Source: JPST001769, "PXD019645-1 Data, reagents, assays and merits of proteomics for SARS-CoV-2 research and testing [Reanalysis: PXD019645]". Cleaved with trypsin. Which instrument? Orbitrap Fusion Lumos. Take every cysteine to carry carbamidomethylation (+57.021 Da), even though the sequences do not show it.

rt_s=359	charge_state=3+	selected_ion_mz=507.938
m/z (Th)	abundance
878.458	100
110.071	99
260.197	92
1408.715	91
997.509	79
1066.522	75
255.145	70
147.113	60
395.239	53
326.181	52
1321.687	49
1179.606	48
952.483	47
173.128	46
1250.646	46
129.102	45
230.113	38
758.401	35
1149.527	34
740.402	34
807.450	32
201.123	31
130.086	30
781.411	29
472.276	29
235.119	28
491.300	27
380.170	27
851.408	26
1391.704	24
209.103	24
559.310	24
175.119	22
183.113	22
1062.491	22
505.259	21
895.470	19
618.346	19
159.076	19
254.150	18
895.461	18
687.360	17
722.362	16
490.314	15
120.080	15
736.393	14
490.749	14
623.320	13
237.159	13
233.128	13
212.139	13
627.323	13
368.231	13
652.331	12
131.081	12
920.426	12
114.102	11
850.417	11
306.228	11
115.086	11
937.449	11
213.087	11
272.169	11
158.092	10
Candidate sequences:
* ISAALNGHAQSPDIK	very high, 99%
Chemical formula: C65H108N20O22
Explained intensity: 53%
Backbone bonds with an ion: 13 of 14
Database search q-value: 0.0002
Neutral mass: 1520.792 Da
Residues whose order the peaks leave open: P12-D13
What each peak is:
ion	m/z
y1	147.113
y2	260.197
y4	472.276
y5	559.310
y6	687.360
y7	758.401
y8	895.461
y9	952.483
y10	1066.522
y11	1179.606
y12	1250.646
y13	1321.687
y14	1408.715
b2	201.123
y1-H2O	129.102
y1-NH3	130.086
b2-H2O	183.113
b3-H2O	254.150
a2	173.128
int(SA-CO)	131.081
int(SA)	159.076
int(HA)	209.103
int(PD)	213.087
int(SAA)	230.113
int(NGHA)	380.170
immonium H	110.071